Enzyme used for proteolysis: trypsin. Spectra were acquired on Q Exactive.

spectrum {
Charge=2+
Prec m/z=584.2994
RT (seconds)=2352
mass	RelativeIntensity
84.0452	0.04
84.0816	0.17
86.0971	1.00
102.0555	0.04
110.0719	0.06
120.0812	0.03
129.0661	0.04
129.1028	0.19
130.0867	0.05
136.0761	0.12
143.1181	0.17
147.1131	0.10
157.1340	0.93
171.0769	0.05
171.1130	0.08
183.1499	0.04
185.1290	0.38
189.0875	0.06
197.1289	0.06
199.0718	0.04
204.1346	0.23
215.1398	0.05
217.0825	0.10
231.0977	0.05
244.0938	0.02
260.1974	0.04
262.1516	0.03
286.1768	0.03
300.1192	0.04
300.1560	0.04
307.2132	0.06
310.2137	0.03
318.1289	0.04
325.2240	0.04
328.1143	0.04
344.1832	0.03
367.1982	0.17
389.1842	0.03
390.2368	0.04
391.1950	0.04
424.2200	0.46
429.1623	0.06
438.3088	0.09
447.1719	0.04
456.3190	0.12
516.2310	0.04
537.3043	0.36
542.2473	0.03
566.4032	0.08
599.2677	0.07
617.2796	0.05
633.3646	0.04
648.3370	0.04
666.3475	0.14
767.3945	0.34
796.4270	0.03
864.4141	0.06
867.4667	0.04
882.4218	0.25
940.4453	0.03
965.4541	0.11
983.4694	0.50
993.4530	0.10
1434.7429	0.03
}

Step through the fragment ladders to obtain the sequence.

The precursor has m/z 584.2994 and charge 2+, which gives a neutral mass of 1166.584 Da.

y series from the C-terminal end, starting value H2O + H+ (19.018):
y1 147.1131: +128.0953 = K
y2 204.1346: +57.0215 = G
y3 367.1982: +163.0636 = Y
y4 424.2200: +57.0218 = G
y5 537.3043: +113.0843 = L/I
y6 666.3475: +129.0432 = E
y7 767.3945: +101.0470 = T
y8 882.4218: +115.0273 = D
y9 983.4694: +101.0476 = T
Intact peptide (MH+) less the final y ion: 184.12 = a gap that could be A + L/I

b series (read from the N-terminus; start 1.007, a proton):
b2 185.1290: +184.1217 = a gap that could be A + L/I
b3 286.1768: +101.0478 = T

Sequence with mass gaps: [184.1217 Da]TDTELGYGK. I and L are not distinguished.

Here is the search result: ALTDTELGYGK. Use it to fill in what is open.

AL weighs 184.121, for the gap of 184.1217.
Peptide mass: 1166.582 Da (calculated).

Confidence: confident, 99%
Ion assignments: immonium L/I = 86.0971; a2 = 157.1340; y9 = 983.4694; y4 = 424.2200; b2 = 185.1290; y5 = 537.3043; y7 = 767.3945; y8 = 882.4218; y2 = 204.1346; y1-18 = 129.1028; int LG-28 = 143.1181; y3 = 367.1982; immonium K-17 = 84.0816; y6 = 666.3475; immonium Y = 136.0761; y9-18 = 965.4541; y1 = 147.1131; int TD = 217.0825; int LG = 171.1130; int TD-28 = 189.0875; int LT-18 = 197.1289; y8-18 = 864.4141; y1-17 = 130.0867; int TE = 231.0977; int LT = 215.1398; y6-18 = 648.3370; int TD-18 = 199.0718; int TDTE = 447.1719; int TDT-18 = 300.1192; immonium E-18 = 84.0452; int ELG = 300.1560; int TDT = 318.1289; immonium E = 102.0555; b3 = 286.1768; int TEL = 344.1832